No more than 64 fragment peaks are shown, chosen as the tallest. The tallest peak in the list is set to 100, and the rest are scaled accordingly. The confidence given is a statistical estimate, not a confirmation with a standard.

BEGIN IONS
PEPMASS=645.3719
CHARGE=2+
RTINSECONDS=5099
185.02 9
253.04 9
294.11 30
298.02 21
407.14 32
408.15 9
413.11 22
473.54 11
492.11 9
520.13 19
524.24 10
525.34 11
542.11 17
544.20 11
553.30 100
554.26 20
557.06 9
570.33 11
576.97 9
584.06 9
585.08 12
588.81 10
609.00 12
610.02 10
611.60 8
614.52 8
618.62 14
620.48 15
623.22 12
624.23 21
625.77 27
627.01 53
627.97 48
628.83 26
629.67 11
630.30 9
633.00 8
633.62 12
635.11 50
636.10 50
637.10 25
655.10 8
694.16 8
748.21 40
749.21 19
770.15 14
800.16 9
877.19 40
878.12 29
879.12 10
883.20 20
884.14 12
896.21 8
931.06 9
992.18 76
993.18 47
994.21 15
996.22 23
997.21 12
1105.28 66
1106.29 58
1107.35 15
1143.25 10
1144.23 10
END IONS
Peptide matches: {"LALDELDILFK": 0.99}
Molecular formula: C61H100N12O18
Mass error: +1.1 ppm
Cleavages seen: 10 of 10
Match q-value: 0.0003
Annotation: 294.11 is y2, 407.14 is y3, 520.13 is y4, 635.11 is y5, 748.21 is y6, 877.19 is y7, 992.18 is y8, 1105.28 is y9, 553.30 is y9++, 588.81 is y10++, 185.02 is b2, 298.02 is b3, 413.11 is b4, 542.11 is b5, 655.10 is b6, 770.15 is b7, 883.20 is b8, 996.22 is b9, 1143.25 is b10, 636.10 is p-H2O++, 408.15 is y3 M+1, 749.21 is y6 M+1, 878.12 is y7 M+1, 884.14 is b8 M+1, 993.18 is y8 M+1, 997.21 is b9 M+1, 1106.29 is y9 M+1, 1144.23 is b10 M+1

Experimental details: The digest was prepared with trypsin. The fragments were produced by CID. Fragment masses are of low resolution, good to about 0.5 m/z.